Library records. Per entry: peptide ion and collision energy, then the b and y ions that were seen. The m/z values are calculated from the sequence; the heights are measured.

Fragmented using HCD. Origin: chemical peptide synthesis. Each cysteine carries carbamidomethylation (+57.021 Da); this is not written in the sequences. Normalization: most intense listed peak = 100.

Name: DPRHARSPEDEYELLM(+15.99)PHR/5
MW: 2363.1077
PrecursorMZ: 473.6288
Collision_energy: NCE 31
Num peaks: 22
137.082 5 y3+++
175.119 16 y1
205.119 4 y3++
278.637 9 y4++
312.178 5 y2
335.179 12 y5++
349.509 21 b9+++
358.852 3 y8+++
387.851 11 b10+++
391.721 15 y6++
409.231 87 y3
430.866 4 b11+++
456.242 9 y7++
523.760 100 b9++
537.774 5 y8++
556.266 23 y4
581.273 14 b10++
645.795 16 b11++
669.350 11 y5
727.326 4 b12++
782.434 4 y6
791.848 5 b13++

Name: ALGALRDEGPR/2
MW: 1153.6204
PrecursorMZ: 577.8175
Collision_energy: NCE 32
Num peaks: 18
175.119 15 y1
185.128 17 b2
242.150 14 b3
272.172 4 y2
313.187 9 b4
329.193 64 y3
421.728 1 y7++
457.246 2 y8++
458.236 100 y4
485.757 7 y9++
542.299 2 y10++
573.263 17 y5
582.372 7 b6
697.399 95 b7
826.442 41 b8
883.463 11 b9
970.506 1 y9
980.516 8 b10

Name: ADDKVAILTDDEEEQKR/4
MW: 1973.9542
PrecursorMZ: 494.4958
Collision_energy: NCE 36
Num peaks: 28
175.119 51 y1
187.071 13 b2
216.140 2 y3++
280.661 1 y4++
300.653 1 b6++
302.098 7 b3
303.214 22 y2
345.182 8 y5++
409.704 22 y6++
430.193 18 b4
431.272 37 y3
467.217 59 y7++
524.731 68 y8++
529.262 43 b5
560.315 62 y4
575.255 91 y9++
600.299 100 b6
631.797 22 y10++
688.339 3 y11++
689.358 70 y5
713.383 53 b7
723.857 2 y12++
818.400 43 y6
826.467 2 b8
933.427 52 y7
1048.454 36 y8
1149.502 22 y9
1262.586 4 y10

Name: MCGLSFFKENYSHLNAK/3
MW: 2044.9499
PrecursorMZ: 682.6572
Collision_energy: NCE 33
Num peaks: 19
147.113 35 y1
218.150 22 y2
292.078 60 b2
332.193 51 y3
349.100 57 b3
445.277 39 y4
582.336 25 y5
602.309 31 y10++
669.368 37 y6
675.844 30 y11++
749.378 35 y12++
792.894 81 y13++
832.431 20 y7
877.947 100 y15++
946.474 33 y8
957.962 64 y16++
1075.517 59 y9
1203.612 38 y10
1350.680 22 y11

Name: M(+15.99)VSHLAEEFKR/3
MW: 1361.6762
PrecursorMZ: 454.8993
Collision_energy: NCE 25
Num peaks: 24
175.119 7 y1
225.645 11 y3++
247.111 9 b2
290.166 7 y4++
292.647 2 b5++
303.214 2 y2
328.165 6 b6++
354.687 2 y5++
390.206 10 y6++
392.687 4 b7++
446.748 13 y7++
450.282 10 y3
471.202 5 b4
515.277 20 y8++
558.793 100 y9++
579.325 12 y4
584.286 2 b5
608.328 21 y10++
655.323 3 b6
708.367 17 y5
779.405 20 y6
784.366 5 b7
892.489 12 y7
913.408 2 b8

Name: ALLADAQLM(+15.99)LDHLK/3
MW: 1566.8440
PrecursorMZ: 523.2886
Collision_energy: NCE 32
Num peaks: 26
147.113 13 y1
185.128 100 b2
260.197 13 y2
298.213 13 b3
313.187 4 y5++
369.250 2 b4
386.705 2 y6++
397.256 21 y3
443.247 5 y7++
484.277 1 b5
507.276 7 y8++
512.283 21 y4
542.795 24 y9++
555.314 1 b6
600.308 34 y10++
625.367 25 y5
635.827 55 y11++
683.372 4 b7
692.369 45 y12++
748.911 2 y13++
772.402 36 y6
885.486 39 y7
1013.545 12 y8
1084.582 7 y9
1199.609 10 y10
1270.646 3 y11

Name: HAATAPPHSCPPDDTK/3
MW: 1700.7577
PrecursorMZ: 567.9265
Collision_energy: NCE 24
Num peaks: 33
147.113 8 y1
209.103 64 b2
248.160 81 y2
275.143 14 b6++
280.140 10 b3
323.669 3 b7++
363.187 12 y3
381.188 5 b4
392.198 33 b8++
435.714 16 b9++
452.225 24 b5
515.730 19 b10++
528.724 3 y9++
549.278 2 b6
564.256 3 b11++
575.267 3 y5
577.251 3 y10++
625.777 46 y11++
646.331 5 b7
661.296 10 y12++
670.296 16 b13++
672.320 29 y6
711.820 13 y13++
727.810 100 b14++
747.338 87 y14++
778.333 12 b15++
782.857 46 y15++
832.351 9 y7
919.383 27 y8
1030.452 6 b10
1056.442 4 y9
1153.494 5 y10
1250.547 3 y11

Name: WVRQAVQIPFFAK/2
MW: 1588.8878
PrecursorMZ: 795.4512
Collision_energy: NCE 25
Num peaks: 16
147.113 15 y1
218.150 18 y2
365.218 13 y3
442.256 4 b3
491.285 9 b8++
539.811 6 b9++
609.340 80 y5
613.346 5 b10++
686.880 7 b11++
722.398 13 b12++
740.420 7 b6
868.479 12 b7
981.563 100 b8
1225.684 16 b10
1372.752 11 b11
1443.790 4 b12

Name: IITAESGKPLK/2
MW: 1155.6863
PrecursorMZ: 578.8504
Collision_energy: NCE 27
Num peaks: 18
147.113 6 y1
227.175 41 b2
328.223 10 b3
357.250 12 y3
379.724 2 y7++
399.260 2 b4
465.766 51 y9++
485.345 1 y4
522.308 19 y10++
528.303 3 b5
542.366 6 y5
629.398 16 y6
758.441 18 y7
800.451 2 b8
829.478 19 y8
930.525 100 y9
1010.588 3 b10
1043.609 4 y10